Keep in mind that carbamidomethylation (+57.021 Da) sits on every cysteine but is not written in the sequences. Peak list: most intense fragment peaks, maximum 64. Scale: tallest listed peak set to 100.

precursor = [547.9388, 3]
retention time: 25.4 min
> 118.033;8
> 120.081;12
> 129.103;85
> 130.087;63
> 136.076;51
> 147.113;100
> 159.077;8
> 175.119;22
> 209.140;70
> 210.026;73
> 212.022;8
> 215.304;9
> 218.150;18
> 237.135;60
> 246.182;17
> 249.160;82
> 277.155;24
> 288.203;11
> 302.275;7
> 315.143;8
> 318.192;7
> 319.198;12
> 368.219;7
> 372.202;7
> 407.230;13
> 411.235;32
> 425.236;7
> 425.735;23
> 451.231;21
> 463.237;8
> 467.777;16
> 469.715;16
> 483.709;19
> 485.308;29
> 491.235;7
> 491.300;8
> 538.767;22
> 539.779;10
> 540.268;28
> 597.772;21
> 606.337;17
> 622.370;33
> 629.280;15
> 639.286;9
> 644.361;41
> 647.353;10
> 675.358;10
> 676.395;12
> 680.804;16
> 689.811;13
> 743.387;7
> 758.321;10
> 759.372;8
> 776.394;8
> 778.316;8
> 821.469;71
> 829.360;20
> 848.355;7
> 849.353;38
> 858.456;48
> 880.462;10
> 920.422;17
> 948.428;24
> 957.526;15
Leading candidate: HRYGDEAHLDTTVK
Assignment confidence: 99%
Other possibilities: none close
Elemental formula: C70H108N22O24
Calculated mass: 1640.7907 Da
Explained intensity: 31%
Cleavages seen: 7 of 13
Taxon: Ectocarpus siliculosus
Observed mass: 1640.795 Da
Fragment ions:
147.113	y1+
246.182	y2+
676.395	y6+
407.230	y7++
629.280	b5+
315.143	b5++
758.321	b6+
829.360	b7+
483.709	b8++
597.772	b10++
129.103	y1-H2O+
130.087	y1-NH3+
639.286	b11-H2O++
689.811	b12-H2O++
451.231	int. EAHL
136.076	Y immonium

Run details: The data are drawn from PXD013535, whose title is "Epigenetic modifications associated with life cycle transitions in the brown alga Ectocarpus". The sample analysed here came from Ectocarpus siliculosus. The sample: strain: Ec32; material: histones from isolated nuclei; extract: acid-extracted histones, SDS-PAGE gel band, protease digest. The digesting enzyme was trypsin. Run on Q Exactive HF-X, fragmented with HCD.